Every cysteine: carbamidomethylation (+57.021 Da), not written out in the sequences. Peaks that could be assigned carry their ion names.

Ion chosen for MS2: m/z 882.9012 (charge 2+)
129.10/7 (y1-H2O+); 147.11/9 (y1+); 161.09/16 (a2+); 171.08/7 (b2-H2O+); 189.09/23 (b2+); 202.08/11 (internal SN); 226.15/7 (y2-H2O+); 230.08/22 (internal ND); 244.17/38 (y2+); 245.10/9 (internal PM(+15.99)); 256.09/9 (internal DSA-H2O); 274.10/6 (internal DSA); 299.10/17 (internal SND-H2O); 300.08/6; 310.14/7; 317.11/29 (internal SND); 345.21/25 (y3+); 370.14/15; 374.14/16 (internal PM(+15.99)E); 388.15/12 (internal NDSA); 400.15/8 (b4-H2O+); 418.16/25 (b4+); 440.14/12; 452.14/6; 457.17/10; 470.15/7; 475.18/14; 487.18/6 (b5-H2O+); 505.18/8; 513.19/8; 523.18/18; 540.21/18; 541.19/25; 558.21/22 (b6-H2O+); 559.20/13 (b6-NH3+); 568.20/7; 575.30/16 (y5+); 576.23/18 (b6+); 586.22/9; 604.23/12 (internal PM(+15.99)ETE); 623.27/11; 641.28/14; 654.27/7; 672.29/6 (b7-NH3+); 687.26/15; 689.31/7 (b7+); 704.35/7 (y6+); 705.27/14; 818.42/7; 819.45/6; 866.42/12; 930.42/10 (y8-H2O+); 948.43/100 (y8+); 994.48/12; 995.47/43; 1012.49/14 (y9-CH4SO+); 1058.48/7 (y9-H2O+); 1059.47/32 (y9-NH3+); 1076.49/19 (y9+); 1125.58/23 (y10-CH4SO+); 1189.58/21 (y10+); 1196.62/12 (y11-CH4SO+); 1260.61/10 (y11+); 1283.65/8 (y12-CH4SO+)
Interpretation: TSNDSAIQPM(+15.99)ETETPK
Confidence: 0.99
Close rivals: n/a
Share of listed intensity explained: 68%
Bonds covered: 11 of 15
Precursor neutral mass: 1763.788 Da

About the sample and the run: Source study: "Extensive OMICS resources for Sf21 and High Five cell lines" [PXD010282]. The study's record names Spodoptera frugiperda and Trichoplusia ni. The sample: strain: Sf21; material: cells; extract: tryptic peptides, high pH reversed-phase prefractionated; method: MaxQuant Andromeda peak list, HCD FTMS. Enzyme used for proteolysis: trypsin. These are deconvoluted peaks, so an ion of higher charge, the precursor included, can appear at its 1+ m/z.